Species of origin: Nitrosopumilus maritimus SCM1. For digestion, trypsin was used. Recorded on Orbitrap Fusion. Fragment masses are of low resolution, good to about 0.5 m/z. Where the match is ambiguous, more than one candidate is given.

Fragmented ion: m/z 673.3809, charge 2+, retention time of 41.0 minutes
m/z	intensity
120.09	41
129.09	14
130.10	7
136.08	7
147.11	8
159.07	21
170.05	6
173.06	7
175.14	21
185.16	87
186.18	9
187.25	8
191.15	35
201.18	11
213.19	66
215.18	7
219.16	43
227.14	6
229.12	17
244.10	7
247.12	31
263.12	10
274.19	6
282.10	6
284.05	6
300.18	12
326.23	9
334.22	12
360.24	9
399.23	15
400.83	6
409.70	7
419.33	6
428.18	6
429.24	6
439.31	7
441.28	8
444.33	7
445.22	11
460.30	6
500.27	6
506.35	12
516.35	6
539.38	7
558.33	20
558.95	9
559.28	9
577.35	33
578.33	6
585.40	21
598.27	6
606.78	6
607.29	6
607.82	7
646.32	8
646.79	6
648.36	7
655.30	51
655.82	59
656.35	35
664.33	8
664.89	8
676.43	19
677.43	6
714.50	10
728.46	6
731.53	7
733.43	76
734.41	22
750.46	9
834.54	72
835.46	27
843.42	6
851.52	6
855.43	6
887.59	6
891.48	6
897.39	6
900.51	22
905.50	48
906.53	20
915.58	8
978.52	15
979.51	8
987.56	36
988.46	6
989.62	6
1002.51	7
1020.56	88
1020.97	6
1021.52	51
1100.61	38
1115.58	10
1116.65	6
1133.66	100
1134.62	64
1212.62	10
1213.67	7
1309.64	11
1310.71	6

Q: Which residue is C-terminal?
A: It is arginine (R).

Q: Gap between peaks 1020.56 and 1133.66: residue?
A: Subtraction gives 113.10, which matches the residue mass of leucine or isoleucine (L/I) (113.08).

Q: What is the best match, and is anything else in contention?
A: LVIDATGVASMLR - 99%

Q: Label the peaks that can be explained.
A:
| m/z | ion |
|---|---|
| 175.14 | y1 +R |
| 419.33 | y3 +ML |
| 506.35 | y4 +S |
| 577.35 | y5 +A |
| 676.43 | y6 +V |
| 733.43 | y7 +G |
| 834.54 | y8 +T |
| 905.50 | y9 +A |
| 1020.56 | y10 +D |
| 1133.66 | y11 +I |
| 213.19 | b2 +LV |
| 326.23 | b3 +I |
| 441.28 | b4 +D |
| 887.59 | y9-H2O |
| 1002.51 | y10-H2O |
| 1115.58 | y11-H2O |
| 558.33 | y11-H2O++ |
| 185.16 | a2 |
| 585.40 | a6 |
| 578.33 | y5 isotope |
| 677.43 | y6 isotope |
| 734.41 | y7 isotope |
| 835.46 | y8 isotope |
| 906.53 | y9 isotope |
| 1134.62 | y11 isotope |

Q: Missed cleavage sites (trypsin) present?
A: None.

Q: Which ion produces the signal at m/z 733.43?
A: Ion y7 is the peak at m/z 733.43: the last 7 residues (GVASMLR), charge 1+.

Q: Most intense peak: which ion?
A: m/z 1133.66 is identified as y11, representing the last 11 residues (IDATGVASMLR), charge 1+.

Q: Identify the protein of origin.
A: Geranylgeranyl reductase (Nmar_1514, A9A4V6), residues 161 to 173.